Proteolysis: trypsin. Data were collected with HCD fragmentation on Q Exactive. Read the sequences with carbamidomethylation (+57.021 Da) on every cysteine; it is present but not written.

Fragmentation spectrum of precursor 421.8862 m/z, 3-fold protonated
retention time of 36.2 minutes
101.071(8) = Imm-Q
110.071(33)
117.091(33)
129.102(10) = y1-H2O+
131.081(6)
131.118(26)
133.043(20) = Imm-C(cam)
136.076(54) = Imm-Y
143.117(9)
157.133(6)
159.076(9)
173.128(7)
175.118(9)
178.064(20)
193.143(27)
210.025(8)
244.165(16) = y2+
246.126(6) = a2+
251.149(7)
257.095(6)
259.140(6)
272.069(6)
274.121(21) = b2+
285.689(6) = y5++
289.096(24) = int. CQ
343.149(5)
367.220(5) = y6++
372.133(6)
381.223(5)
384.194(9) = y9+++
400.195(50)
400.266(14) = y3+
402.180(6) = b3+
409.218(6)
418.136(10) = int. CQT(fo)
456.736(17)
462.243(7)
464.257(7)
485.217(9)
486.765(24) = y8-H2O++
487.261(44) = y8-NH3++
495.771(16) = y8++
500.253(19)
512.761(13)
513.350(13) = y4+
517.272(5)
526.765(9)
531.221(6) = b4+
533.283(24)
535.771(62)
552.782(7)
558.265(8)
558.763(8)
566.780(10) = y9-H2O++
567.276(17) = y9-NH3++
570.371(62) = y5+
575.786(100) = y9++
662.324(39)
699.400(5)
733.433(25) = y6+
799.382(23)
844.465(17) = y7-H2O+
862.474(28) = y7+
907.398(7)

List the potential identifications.
ICQT(fo)YGLRPK
Conf.: high